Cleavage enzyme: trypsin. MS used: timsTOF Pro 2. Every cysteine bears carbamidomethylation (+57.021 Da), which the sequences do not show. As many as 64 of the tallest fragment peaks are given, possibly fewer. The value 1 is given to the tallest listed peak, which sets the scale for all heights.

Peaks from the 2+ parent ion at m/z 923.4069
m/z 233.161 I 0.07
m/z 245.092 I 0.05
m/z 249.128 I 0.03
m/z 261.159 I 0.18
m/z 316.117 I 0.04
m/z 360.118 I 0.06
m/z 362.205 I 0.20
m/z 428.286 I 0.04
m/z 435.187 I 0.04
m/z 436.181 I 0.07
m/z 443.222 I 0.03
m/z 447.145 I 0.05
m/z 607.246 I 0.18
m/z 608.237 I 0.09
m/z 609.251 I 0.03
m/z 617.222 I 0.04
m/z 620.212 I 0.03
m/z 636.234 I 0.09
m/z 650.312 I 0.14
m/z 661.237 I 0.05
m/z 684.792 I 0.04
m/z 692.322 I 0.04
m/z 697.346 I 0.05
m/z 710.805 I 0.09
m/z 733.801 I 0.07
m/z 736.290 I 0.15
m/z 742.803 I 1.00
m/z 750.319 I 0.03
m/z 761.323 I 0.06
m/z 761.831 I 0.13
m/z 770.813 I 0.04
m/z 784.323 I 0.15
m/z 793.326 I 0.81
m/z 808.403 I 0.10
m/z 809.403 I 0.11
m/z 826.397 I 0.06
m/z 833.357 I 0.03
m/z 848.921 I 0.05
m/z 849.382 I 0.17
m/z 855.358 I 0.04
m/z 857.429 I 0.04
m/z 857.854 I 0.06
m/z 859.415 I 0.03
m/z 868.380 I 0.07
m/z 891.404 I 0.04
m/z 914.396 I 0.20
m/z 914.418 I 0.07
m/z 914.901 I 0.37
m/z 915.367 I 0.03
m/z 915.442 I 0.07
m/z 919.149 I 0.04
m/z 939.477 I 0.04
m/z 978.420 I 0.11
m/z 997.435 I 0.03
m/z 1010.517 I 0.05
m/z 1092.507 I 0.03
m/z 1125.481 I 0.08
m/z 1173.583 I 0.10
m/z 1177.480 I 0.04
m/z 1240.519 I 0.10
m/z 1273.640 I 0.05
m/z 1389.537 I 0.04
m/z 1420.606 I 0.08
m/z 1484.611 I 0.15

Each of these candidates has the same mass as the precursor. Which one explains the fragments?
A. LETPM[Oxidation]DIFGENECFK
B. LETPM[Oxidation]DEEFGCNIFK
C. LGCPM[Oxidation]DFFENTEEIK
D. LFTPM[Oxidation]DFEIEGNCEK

Candidate D: LFTPM[Oxidation]DFEIEGNCEK. Matched b and y ions per candidate: 0 for A, 1 for B, 0 for C and 14 for D.

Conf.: 0.99
Fragment annotation: 436.18 -> y3, 607.25 -> y5, 736.29 -> y6, 849.38 -> y7, 978.42 -> y8, 1125.48 -> y9, 1240.52 -> y10, 1484.61 -> y12, 742.80 -> y12^2+, 793.33 -> y13^2+, 261.16 -> b2, 362.21 -> b3, 868.38 -> b7, 997.44 -> b8, 1420.61 -> y12-CH4SO, 710.81 -> y12-CH4SO^2+, 733.80 -> y12-H2O^2+, 761.32 -> y13-CH4SO^2+, 784.32 -> y13-H2O^2+, 857.85 -> y14-H2O^2+, 1092.51 -> b9-H2O, 233.16 -> a2, 891.40 -> precursor-CH4SO^2+, 914.40 -> precursor-H2O^2+, 914.90 -> precursor-NH3^2+, 245.09 -> int. PM[Oxidation], 360.12 -> int. PM[Oxidation]D, 636.23 -> int. PM[Oxidation]DFE